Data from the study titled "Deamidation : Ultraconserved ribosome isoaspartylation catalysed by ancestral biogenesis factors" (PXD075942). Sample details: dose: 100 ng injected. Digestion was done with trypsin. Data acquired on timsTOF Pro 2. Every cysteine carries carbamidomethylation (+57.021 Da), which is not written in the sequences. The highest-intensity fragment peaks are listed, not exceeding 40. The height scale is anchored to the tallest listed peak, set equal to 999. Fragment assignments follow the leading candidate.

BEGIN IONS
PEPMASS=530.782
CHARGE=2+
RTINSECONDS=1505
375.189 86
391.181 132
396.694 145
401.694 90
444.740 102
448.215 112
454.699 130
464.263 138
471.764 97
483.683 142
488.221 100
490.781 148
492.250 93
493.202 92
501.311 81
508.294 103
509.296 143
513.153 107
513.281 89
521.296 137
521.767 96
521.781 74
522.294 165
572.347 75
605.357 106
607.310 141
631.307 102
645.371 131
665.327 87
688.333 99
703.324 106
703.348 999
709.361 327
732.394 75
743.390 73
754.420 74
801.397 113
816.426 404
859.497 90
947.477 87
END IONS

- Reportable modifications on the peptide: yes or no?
  No, there is none to report.

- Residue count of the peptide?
  Residue count: 9.

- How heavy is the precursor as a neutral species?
  With 1.00728 as the proton mass, (m/z − 1.00728) × 2 = 1059.549 Da.

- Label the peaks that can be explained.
  493.202	y4
703.348	y6 +PL
816.426	y7 +L
947.477	y8 +M
754.420	b7
521.781	precursor-18^2

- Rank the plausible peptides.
  IMLPLGECK (98%)

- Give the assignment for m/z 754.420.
  Peak at m/z 754.420, assigned b7: the first 7 residues (IMLPLGE), charge 1+.

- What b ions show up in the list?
  b7.

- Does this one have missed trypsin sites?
  None were missed.

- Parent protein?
  Ribosomal RNA large subunit methyltransferase K/L (rlmL, Q8XDB2), residues 57 to 65.